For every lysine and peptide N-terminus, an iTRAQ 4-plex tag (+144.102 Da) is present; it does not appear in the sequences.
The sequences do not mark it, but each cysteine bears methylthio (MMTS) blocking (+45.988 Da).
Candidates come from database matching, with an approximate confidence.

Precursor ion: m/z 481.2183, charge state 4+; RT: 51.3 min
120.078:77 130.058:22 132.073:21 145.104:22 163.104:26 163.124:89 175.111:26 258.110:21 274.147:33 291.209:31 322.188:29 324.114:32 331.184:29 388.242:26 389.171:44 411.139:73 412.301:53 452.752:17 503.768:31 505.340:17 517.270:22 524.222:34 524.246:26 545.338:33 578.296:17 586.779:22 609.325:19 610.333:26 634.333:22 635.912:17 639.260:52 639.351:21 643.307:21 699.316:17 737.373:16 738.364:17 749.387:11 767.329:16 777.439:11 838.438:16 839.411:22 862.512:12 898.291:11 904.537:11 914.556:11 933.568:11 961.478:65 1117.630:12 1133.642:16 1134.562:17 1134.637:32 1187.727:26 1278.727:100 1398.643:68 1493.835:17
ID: EDKPFTCQDISCR
P(correct): 99%
Modifications: only the fixed ones; Mass error: -0.3 ppm; Intensity explained: 33%; Backbone bonds with an ion: 9 of 12; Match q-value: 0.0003; Measured neutral mass: 1920.844 Da
Assigned peaks:
y2+ +CR	324.11
y3+ +S	411.14
y4+ +I	524.22
y5+ +D	639.26
y6+ +Q	767.33
b1+ +E	274.15
b2+ +D	389.17
b3++ +K	331.18
b6++ +PFT	503.77
b9+ +CQD	1398.64
y7-H2O+	898.29
b3-H2O++	322.19
imm. F	120.08

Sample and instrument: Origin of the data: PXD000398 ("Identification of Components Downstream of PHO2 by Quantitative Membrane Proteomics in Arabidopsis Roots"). Derived from Arabidopsis thaliana. Sample conditions: material: root; fraction: SCX fraction 48. The protease here was trypsin. Instrument | TripleTOF 5600.